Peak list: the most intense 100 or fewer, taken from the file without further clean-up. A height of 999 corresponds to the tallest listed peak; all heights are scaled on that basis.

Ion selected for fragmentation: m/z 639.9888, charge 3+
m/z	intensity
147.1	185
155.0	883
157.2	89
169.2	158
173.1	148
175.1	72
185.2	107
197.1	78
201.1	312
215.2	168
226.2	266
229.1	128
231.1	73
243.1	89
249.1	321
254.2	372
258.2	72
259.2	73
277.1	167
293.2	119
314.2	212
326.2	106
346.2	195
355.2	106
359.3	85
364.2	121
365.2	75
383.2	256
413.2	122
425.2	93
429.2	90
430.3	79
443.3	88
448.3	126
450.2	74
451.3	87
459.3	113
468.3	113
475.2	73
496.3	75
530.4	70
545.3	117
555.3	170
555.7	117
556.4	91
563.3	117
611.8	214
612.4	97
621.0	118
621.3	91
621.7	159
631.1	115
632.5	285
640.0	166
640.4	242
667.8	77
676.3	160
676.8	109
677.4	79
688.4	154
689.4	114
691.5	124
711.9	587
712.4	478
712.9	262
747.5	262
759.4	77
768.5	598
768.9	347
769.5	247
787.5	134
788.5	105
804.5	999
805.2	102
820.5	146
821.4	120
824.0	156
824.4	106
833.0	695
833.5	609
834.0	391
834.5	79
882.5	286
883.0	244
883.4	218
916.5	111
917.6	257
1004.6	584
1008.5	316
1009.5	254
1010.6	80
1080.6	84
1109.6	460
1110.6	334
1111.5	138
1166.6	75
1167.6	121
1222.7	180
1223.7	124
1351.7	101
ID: GPVEIAEITGMEKDTAEK
Confidence: confident, 99%
Formula: C81H136N20O31S; Precursor error: +2.3 ppm; Cleavages seen: 14 of 17; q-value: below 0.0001; Protein: DNA repair and recombination protein RadA (radA, A9A3M0); Residues: 36-53; Measured neutral mass: 1916.945 Da
Fragment annotation:
* 147.1 = y(1)
* 448.3 = y(4)
* 563.3 = y(5)
* 691.5 = y(6)
* 820.5 = y(7)
* 1008.5 = y(9)
* 1109.6 = y(10)
* 555.3 = y(10)²⁺
* 1222.7 = y(11)
* 611.8 = y(11)²⁺
* 1351.7 = y(12)
* 676.3 = y(12)²⁺
* 711.9 = y(13)²⁺
* 768.5 = y(14)²⁺
* 833.0 = y(15)²⁺
* 882.5 = y(16)²⁺
* 621.3 = y(17)³⁺
* 155.0 = b(2)
* 254.2 = b(3)
* 383.2 = b(4)
* 496.3 = b(5)
* 258.2 = y(2)-H2O
* 259.2 = y(2)-NH3
* 545.3 = y(5)-H2O
* 759.4 = y(14)-H2O²⁺
* 1080.6 = b(11)-H2O
* 226.2 = a(3)
* 355.2 = a(4)
* 468.3 = a(5)
* 1009.5 = y(9) M+1
* 1110.6 = y(10) M+1
* 1223.7 = y(11) M+1

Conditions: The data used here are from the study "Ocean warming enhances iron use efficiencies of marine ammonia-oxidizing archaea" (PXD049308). Sample: Nitrosopumilus maritimus SCM1. Experimental condition: strain: SCM1; material: whole cells; medium: trace metal clean medium with 1 mM ammonia. Cleavage enzyme: trypsin. Instrument: Orbitrap Fusion. Fragment m/z values are accurate only to about 0.5.